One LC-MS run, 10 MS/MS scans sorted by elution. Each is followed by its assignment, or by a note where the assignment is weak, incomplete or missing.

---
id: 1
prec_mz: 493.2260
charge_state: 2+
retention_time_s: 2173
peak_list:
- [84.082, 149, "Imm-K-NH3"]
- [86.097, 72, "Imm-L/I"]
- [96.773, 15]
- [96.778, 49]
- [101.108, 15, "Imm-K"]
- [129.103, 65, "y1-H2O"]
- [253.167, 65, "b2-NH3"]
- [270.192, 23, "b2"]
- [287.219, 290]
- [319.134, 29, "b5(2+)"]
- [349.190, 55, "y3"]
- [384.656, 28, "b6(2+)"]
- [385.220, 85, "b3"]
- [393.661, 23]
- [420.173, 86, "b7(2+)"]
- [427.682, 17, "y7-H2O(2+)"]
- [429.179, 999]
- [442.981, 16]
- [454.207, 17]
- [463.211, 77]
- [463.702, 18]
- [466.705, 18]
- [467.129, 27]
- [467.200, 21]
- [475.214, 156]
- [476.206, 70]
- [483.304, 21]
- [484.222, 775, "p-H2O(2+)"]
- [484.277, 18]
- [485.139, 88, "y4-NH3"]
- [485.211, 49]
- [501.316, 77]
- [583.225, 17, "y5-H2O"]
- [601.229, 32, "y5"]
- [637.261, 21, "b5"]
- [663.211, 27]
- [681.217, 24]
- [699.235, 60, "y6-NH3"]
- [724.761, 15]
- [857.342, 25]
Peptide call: IRDVDMAK and a calcium ion in place of two protons (+37.947 Da), position not fixed by the fragments
How sure: high, 90%
Also possible: none in contention

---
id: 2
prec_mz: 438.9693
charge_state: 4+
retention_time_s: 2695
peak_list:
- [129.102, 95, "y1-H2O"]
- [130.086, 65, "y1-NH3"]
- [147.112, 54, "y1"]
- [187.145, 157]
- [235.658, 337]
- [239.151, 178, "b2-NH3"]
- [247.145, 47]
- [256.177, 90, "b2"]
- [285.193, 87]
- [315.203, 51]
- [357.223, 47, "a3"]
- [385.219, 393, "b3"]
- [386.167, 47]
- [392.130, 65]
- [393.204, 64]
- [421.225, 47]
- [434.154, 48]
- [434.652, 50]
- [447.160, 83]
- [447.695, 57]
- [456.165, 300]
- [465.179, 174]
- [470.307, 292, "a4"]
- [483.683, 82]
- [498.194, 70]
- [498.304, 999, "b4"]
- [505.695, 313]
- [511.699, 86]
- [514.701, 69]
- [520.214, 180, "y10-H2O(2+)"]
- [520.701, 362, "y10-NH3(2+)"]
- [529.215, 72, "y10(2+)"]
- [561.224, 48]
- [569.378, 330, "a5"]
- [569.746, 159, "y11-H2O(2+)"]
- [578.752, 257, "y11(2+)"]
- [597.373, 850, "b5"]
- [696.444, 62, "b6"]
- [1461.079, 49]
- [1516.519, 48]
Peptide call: VRELVVQAGNTGTQDK + a calcium ion in place of two protons (+37.947 Da) (site open)
How sure: low, 40%
Also possible: something unlisted, low, 60%

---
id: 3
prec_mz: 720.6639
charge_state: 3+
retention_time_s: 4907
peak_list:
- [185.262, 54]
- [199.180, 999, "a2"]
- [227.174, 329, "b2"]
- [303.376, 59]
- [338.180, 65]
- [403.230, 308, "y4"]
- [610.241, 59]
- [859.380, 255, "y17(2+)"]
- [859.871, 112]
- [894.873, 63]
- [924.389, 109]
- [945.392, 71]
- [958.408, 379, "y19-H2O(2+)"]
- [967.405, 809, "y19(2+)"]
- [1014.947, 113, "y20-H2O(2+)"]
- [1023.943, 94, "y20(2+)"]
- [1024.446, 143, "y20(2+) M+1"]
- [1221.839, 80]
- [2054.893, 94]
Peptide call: ILSESGLNITSAESMADGAQK + a calcium ion in place of two protons (+37.947 Da) (site open)
How sure: low, 40%
Also possible: something unlisted, low, 60%

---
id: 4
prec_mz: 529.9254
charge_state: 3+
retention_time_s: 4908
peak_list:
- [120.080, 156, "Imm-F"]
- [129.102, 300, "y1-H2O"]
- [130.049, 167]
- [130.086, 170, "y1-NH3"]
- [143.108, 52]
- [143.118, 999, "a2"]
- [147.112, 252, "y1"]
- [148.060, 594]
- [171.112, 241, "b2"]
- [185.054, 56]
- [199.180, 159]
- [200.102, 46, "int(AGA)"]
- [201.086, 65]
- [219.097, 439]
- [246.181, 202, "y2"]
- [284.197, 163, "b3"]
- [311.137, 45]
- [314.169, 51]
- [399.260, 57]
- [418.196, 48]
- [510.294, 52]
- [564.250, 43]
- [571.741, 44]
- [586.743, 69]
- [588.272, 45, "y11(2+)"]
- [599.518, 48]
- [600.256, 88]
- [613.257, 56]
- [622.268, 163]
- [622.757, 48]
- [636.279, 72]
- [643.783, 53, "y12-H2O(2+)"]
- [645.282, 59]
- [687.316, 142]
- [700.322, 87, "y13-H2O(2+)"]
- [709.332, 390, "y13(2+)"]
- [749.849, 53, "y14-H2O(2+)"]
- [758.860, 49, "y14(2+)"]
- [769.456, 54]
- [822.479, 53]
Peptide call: AVLEEAGASFETVVK plus a calcium ion in place of two protons (+37.947 Da), site not determined
How sure: low, 40%
Also possible: something unlisted, low, 60%

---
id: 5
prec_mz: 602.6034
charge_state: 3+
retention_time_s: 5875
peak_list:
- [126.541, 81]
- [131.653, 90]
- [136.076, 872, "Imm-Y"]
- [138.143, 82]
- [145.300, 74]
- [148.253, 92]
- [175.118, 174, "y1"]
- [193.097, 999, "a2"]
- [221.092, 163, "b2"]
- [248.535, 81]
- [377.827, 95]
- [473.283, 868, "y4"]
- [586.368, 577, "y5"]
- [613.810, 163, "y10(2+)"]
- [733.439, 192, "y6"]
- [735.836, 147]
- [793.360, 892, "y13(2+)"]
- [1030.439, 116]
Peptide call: GYDEDEVNEFLAQVR, carrying a sodium ion in place of a proton (+21.982 Da) at an undetermined site
How sure: high, 90%
Also possible: none in contention
Source protein: Septum site-determining protein DivIVA (divIVA, P71021)

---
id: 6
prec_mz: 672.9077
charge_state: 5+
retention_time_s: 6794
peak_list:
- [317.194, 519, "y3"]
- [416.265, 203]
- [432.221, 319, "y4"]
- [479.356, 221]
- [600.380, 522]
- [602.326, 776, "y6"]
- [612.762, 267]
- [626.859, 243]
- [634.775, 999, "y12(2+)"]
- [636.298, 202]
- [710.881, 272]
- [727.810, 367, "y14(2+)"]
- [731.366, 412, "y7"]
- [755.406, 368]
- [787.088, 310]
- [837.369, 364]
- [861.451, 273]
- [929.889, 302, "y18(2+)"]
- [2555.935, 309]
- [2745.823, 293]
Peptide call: SPYEEVLKEAQDLGFAEADPTSDVEGLDAAR and a calcium ion in place of two protons (+37.947 Da), position not fixed by the fragments
How sure: low, 40%
Also possible: something unlisted, low, 60%

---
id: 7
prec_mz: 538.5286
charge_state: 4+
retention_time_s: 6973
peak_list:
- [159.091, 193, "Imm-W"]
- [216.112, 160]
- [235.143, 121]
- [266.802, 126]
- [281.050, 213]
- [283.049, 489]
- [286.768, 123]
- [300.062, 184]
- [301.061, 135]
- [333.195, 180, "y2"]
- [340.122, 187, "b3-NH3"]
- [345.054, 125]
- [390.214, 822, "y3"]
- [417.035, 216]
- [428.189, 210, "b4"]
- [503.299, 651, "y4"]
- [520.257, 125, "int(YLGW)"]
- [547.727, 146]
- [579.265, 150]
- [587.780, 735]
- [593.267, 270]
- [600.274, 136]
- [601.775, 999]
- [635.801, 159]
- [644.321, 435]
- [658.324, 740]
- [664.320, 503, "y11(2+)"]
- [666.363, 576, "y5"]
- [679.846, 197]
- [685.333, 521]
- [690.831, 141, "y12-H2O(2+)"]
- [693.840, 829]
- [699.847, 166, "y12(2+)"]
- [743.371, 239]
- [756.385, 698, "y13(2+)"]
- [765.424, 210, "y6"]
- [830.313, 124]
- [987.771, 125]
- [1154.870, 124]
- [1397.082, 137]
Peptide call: QNNALVIAPNELAVYLGWK and a calcium ion in place of two protons (+37.947 Da), position not fixed by the fragments
How sure: high, 90%
Also possible: none in contention
Source protein: UPF0173 metal-dependent hydrolase YtkL (ytkL, Q795U4)

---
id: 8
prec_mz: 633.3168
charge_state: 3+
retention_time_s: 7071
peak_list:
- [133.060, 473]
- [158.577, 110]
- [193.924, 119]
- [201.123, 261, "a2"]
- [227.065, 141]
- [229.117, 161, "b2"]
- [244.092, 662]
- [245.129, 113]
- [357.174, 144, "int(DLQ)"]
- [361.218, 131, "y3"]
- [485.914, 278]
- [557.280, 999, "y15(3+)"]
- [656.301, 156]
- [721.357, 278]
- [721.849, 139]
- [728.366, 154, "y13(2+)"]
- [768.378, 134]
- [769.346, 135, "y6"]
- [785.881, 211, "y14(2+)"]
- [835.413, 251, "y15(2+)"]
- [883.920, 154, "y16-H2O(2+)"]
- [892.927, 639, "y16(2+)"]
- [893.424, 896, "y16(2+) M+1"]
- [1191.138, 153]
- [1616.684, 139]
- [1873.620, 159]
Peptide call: IDVDLQAFLGGLQEVSR with a calcium ion in place of two protons (+37.947 Da) (unlocalised)
How sure: low, 40%
Also possible: something unlisted, low, 60%

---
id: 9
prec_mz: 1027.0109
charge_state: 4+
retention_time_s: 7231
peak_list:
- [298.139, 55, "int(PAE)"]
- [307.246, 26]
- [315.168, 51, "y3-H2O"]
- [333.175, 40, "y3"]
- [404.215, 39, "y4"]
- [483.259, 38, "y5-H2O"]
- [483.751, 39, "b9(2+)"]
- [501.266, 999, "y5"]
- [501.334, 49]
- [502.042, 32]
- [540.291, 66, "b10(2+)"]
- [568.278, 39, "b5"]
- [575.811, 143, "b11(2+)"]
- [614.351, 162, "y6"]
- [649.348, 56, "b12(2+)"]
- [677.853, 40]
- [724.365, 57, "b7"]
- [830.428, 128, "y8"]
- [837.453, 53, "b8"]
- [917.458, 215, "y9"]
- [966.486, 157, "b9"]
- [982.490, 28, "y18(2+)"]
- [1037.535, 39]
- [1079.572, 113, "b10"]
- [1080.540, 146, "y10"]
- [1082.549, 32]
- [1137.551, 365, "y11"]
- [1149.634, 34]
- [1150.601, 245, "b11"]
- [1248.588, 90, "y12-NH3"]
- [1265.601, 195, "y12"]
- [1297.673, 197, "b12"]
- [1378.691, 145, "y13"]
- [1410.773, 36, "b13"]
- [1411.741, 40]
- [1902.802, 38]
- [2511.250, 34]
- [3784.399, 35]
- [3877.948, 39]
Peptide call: ITHTN[Deamidated]GVIELAFLGFEDGPETEIELIQGYSSELPAEGK
How sure: high, 90%
Also possible: none in contention
Modifications: deamidation on N5
Share of listed intensity explained: 90%
Source protein: Uncharacterized protein YwbC (ywbC, P39586)
Residues the ladder does not order: I1-N5, G6-V7, G14-E20, T21-L25, S31-E32, E36-K38

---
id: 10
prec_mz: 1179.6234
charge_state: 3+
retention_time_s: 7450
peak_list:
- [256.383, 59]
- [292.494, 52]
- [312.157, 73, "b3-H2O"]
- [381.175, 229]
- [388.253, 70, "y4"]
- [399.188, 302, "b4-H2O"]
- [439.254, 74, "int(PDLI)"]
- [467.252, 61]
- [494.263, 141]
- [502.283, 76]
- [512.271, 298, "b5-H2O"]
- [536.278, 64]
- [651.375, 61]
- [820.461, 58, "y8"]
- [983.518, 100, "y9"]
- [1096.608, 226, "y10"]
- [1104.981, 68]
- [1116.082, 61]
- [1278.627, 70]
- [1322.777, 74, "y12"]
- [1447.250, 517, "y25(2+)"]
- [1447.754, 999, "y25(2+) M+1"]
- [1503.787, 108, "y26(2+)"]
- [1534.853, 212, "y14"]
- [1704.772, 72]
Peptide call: ESLSILPQLEELYKDDQPDLIIYDFVALAGK via the M+1 peak
How sure: high, 90%
Also possible: none in contention
Modifications: none
Share of listed intensity explained: 75%
Source protein: NDP-glycosyltransferase YjiC (yjiC, O34539)
Residues the ladder does not order: E1-I5, P7-Q17, P18-D19, D24-A27, L28-K31

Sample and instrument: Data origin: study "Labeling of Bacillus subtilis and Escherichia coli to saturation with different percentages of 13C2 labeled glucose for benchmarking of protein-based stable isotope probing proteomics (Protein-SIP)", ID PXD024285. Species in the dataset: Escherichia coli and Bacillus subtilis subsp. subtilis 6051-HGW. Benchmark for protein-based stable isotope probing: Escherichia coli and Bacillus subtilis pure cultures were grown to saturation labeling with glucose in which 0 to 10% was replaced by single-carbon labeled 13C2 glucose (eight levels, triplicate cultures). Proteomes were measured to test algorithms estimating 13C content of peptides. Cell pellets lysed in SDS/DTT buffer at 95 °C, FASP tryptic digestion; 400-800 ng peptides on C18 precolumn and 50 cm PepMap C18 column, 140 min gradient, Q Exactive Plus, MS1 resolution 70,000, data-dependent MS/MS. Proteolysis was carried out with trypsin. The measurements used Q Exactive Plus as the mass spectrometer and HCD for fragmentation.